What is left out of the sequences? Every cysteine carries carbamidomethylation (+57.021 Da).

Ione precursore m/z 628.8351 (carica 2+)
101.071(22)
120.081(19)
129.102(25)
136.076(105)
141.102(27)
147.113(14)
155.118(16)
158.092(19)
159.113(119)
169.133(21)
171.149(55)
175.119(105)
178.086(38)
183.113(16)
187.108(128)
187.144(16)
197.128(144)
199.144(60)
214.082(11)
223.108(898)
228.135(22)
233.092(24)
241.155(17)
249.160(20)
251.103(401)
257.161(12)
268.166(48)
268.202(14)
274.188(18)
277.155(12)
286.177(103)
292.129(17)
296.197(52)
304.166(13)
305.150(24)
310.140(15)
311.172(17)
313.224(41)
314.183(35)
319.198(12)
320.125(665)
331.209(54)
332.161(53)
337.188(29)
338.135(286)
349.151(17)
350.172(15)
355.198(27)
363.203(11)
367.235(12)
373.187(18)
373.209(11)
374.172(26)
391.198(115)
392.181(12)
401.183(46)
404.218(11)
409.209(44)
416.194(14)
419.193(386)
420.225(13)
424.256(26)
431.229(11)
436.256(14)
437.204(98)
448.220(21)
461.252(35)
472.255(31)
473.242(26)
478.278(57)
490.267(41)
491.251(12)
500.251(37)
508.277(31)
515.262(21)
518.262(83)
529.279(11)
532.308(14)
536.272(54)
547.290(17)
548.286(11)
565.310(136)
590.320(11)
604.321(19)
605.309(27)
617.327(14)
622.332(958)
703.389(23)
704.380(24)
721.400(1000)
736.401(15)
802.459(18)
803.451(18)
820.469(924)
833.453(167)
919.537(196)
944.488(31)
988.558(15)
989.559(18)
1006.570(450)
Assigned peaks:
y7: 721.400
y6: 622.332
y8: 820.469
a2: 223.108
b3-H2O: 320.125
y10: 1006.570
b2: 251.103
b4-H2O: 419.193
b3: 338.135
y9: 919.537
y5: 565.310
internal SV: 187.108
internal SV-CO: 159.113
internal VGSF: 391.198
imm. Y: 136.076
y1: 175.119
internal SVV: 286.177
b4: 437.204
b5-H2O: 518.262
internal VV: 199.144
y4: 478.278
internal VV-CO: 171.149
b5: 536.272
y3: 331.209
internal YSV-H2O: 332.161
internal SVV-H2O: 268.166
a4: 409.209
y3-NH3: 314.183
y4-NH3: 461.252
a5: 508.277
y6-NH3: 605.309
b2-H2O: 233.092
y7-NH3: 704.380
y7-H2O: 703.389
imm. F: 120.081
y1-NH3: 158.092
y6-H2O: 604.321
y8-H2O: 802.459
y10-H2O M+1: 989.559
y2: 274.188
internal GSF: 292.129
internal GSFG: 349.151
internal YSV: 350.172
a3: 310.140
y10-H2O: 988.558
b6-H2O: 617.327
internal FGV: 304.166
y2-NH3: 257.161
y5-NH3: 548.286
Top candidate: SYSVVVGSFGVR
Assignment confidence: 0.99
Close rivals: none in contention
Modified residues: none
Elemental formula: C57H89N15O17
Theoretical neutral mass: 1255.6561 Da
Error: -0.3 ppm
Cleavages seen: 10 of 11

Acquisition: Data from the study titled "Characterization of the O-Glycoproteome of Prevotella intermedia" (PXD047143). Sample origin: Prevotella intermedia ATCC 25611 = DSM 20706. The sample: strain: ATCC 25611. Protein cleavage by trypsin. Which instrument? Orbitrap Fusion Lumos.